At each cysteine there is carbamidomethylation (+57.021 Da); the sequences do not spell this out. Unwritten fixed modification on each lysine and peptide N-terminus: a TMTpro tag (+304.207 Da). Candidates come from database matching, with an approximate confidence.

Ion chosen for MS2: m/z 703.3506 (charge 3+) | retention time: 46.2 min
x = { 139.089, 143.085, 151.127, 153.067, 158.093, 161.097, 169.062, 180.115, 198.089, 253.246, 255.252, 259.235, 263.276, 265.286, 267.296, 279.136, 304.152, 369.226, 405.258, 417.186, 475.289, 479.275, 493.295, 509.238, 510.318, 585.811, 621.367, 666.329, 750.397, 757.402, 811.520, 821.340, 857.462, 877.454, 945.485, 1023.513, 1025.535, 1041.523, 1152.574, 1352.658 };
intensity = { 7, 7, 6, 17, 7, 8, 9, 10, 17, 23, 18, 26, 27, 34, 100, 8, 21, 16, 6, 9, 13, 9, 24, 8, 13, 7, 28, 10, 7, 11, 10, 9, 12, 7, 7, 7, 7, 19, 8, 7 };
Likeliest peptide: TSQESTEPSTATSQPPR
Confidence in the match: good, 90%
Also possible: nothing close
Mods: only the fixed ones; Precursor error: -2.6 ppm; Bond coverage: 6 of 16; Source protein: Transport and Golgi organization protein 6 homolog isoform X1 (Tango6, A0A8C2QCD8); Species: Cricetulus griseus
Explained peaks:
493.295 b2
1041.523 y10
369.226 y3
475.289 b2-H2O
857.462 y8
479.275 y4-H2O
1152.574 y11-H2O
1023.513 y10-H2O
158.093 y1-NH3
1352.658 b10
750.397 b4

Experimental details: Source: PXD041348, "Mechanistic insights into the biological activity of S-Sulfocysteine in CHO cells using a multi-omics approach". The sample analysed here came from Cricetulus griseus. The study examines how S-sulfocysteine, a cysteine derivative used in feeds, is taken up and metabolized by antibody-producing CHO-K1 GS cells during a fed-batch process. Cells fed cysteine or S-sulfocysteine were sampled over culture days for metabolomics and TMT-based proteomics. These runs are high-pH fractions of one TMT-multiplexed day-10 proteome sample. The protease here was trypsin. Tandem mass spectra were obtained on timsTOF Pro.